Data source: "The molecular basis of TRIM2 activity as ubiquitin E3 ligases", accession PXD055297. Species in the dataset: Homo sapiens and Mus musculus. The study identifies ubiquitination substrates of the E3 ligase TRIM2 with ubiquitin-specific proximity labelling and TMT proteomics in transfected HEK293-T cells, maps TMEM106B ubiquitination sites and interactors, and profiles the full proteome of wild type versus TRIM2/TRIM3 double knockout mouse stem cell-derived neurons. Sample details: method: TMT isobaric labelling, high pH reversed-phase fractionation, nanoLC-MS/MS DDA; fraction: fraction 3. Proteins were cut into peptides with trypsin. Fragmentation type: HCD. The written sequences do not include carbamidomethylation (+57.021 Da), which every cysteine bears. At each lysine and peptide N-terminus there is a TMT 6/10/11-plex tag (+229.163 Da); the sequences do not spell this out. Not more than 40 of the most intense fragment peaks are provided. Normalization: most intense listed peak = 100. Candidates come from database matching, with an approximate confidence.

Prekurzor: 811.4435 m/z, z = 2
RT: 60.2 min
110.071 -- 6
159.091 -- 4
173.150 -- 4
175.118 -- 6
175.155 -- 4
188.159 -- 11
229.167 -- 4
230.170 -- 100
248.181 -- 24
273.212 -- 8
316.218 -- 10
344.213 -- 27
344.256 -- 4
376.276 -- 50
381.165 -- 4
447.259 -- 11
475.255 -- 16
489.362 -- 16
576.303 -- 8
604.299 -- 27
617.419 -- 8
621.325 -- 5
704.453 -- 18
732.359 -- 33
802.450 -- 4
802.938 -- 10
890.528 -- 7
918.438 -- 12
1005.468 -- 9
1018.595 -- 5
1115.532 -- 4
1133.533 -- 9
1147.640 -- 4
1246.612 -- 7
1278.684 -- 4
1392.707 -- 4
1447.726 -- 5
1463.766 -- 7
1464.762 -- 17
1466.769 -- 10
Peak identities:
y1 376.276
y2 489.362
y3 617.419
y4 704.453
y5 890.528
y6 1018.595
y7 1147.640
y8 1278.684
b1 344.213
b2 475.255
b3 604.299
b4 732.359
b5 918.438
b6 1005.468
b7 1133.533
b8 1246.612
b7-H2O 1115.532
a1 316.218
a2 447.259
a3 576.303
precursor-H2O^2 802.450
precursor-NH3^2 802.938
imm. W 159.091
tag ion 230.170
Peptide candidates:
1) NMEQWSQLK: high
Modifications: only the fixed ones
Calculated mass: 1620.8700 Da
Error: +1.5 ppm
Share of listed intensity explained: 77%
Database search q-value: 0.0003
Precursor neutral mass: 1620.872 Da
Cleavage: one end was not made by the enzyme